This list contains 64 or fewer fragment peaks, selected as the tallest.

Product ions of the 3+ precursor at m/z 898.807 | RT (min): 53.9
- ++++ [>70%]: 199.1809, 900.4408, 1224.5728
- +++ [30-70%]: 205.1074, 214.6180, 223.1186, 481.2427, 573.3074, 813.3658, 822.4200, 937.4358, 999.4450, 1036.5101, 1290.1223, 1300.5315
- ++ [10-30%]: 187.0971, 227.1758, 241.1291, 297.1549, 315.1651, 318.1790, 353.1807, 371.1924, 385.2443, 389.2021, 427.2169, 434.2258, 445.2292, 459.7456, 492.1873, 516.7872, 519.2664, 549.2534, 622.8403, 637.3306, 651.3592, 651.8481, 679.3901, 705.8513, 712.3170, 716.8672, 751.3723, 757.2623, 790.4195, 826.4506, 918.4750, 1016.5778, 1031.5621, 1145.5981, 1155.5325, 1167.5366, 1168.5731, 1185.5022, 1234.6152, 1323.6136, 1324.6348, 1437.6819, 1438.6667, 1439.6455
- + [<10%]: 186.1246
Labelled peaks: 318.18 = y3 +NGK, 481.24 = y4 +Y, 637.33 = y6 +GV, 751.37 = y7 +N, 822.42 = y8 +A, 937.44 = y9 +D, 1036.51 = y10 +V, 1167.54 = y11 +M, 1224.57 = y12 +G, 1323.61 = y13 +V, 1437.68 = y14 +N, 1234.62 = y24++, 227.18 = b2 +LI, 1016.58 = b10, 186.12 = y2-H2O, 199.18 = a2
Peptide matches:
1. LIPAKEHGAVQINVGMVDANGVYNGK | 0.99
Modifications: none; Share of listed intensity explained: 34%; Bond coverage: 13 of 25; Protein: 40S ribosomal protein S21 (PF3D7_1144000, Q8IHS5); Protein's organism: Plasmodium falciparum; Observed mass: 2693.399 Da; Residues whose order the peaks leave open: P3-V10, Q11-I12, G21-V22, N24-K26

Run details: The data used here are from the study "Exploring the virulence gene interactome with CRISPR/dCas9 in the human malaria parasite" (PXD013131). Organism: Plasmodium falciparum 3D7. Sample details: strain: 3D7. Digestion of the proteins employed trypsin. Which instrument and fragmentation? Q Exactive HF-X and HCD.